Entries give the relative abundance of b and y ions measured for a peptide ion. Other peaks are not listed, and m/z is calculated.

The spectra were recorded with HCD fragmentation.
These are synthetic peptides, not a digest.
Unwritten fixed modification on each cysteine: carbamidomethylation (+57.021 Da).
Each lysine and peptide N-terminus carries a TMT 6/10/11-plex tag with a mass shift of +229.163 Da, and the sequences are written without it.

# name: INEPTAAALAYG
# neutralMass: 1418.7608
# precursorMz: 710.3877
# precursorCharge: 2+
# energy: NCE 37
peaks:
239.103   215 [y2], 343.254   101 [b1], 423.224   202 [y4], 457.297   89 [b2], 586.340   480 [b3], 683.393   51 [b4],
784.440   253 [b5], 855.477   531 [b6], 926.514   531 [b7], 997.552   999 [b8], 1110.636   114 [b9], 1181.673   38 [b10]
$$$$

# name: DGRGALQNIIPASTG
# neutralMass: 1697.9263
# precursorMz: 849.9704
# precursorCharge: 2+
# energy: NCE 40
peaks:
177.087   40 [y2], 264.119   40 [y3], 345.197   60 [b1], 432.209   90 [y5], 464.264   180 [b7^2], 521.286   999 [b8^2],
558.320   20 [b3], 577.828   240 [b9^2], 634.370   70 [b10^2], 686.378   10 [b5], 799.462   20 [b6], 927.521   30 [b7],
1013.563   50 [y10], 1041.564   170 [b8], 1154.648   60 [b9], 1267.732   20 [b10]
$$$$

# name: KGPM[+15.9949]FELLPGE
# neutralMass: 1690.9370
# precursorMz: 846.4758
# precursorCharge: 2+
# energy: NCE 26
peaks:
205.082   10 [y2], 302.135   350 [y3], 415.219   50 [y4], 518.307   10 [b5^2], 582.828   70 [b6^2], 587.428   20 [b1],
639.370   280 [b7^2], 695.912   999 [b8^2], 744.438   20 [b9^2], 772.949   30 [b10^2], 1277.733   20 [b7], 1390.817   60 [b8]
$$$$

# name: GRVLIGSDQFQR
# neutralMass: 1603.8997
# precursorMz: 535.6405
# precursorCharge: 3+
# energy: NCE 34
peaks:
175.119   235 [y1], 222.150   88 [b2^2], 328.226   59 [b4^2], 384.768   29 [b5^2], 450.246   59 [y3], 456.795   29 [b7^2],
514.309   999 [b8^2], 651.872   176 [b10^2], 693.331   59 [y5], 715.901   147 [b11^2], 780.363   59 [y6], 837.385   235 [y7],
950.469   59 [y8]
$$$$

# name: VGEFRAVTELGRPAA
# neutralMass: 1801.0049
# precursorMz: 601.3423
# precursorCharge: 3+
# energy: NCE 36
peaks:
258.145   350 [y3], 329.239   110 [b1], 386.260   70 [b2], 409.740   290 [b5^2], 414.246   10 [y4], 445.258   40 [b6^2],
471.267   120 [y5], 494.793   50 [b7^2], 515.303   829 [b3], 545.316   60 [b8^2], 570.828   20 [y11^2], 584.352   310 [y6],
609.838   450 [b9^2], 644.362   999 [y12^2], 662.371   80 [b4], 666.380   160 [b10^2], 694.890   200 [b11^2], 713.394   130 [y7],
737.394   140 [y14^2], 772.941   30 [b12^2], 814.442   370 [y8], 913.510   100 [y9], 984.547   140 [y10]
$$$$